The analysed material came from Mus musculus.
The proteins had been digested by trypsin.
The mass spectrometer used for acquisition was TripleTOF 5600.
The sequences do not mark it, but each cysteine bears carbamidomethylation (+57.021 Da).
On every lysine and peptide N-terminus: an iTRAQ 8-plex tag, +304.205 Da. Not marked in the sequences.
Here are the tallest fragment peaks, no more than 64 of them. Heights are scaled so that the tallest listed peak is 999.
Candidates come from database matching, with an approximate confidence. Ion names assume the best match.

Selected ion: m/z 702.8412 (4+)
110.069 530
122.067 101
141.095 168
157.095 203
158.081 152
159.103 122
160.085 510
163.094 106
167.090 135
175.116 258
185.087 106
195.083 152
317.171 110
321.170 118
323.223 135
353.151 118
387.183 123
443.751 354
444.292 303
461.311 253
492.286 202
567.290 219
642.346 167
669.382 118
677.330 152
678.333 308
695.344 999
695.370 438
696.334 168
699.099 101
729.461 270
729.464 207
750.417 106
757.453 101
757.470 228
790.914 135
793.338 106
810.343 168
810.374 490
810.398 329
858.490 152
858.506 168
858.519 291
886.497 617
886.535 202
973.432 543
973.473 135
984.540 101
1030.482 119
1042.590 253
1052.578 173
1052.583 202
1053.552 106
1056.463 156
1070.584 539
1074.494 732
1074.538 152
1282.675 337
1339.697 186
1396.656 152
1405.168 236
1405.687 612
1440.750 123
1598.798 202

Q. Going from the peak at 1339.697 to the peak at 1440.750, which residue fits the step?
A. A difference of 101.053 is observed; it matches threonine (T), residue mass 101.048.

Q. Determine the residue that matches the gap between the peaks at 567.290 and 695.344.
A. Subtraction gives 128.054, which matches the residue mass of glutamine (Q) (128.059).

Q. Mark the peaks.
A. 695.344 [y5], 886.497 [b6], 1070.584 [b8], 110.069 [immonium H], 443.751 [b6 2+], 1282.675 [b10], 678.333 [y5-NH3], 175.116 [y1], 1042.590 [a8], 461.311 [b1], 757.470 [b5], 567.290 [y4], 729.464 [a5], 492.286 [b7 2+], 1598.798 [b14], 1339.697 [b11], 1052.578 [b8-H2O], 858.506 [a6], 1056.463 [y8-NH3], 677.330 [y5-H2O], 790.914 [b14-H2O 2+], 1440.750 [b12], 1053.552 [b8-NH3]

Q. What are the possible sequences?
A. RPGAAEPSPDGTTGHTYNQYTQR (99%)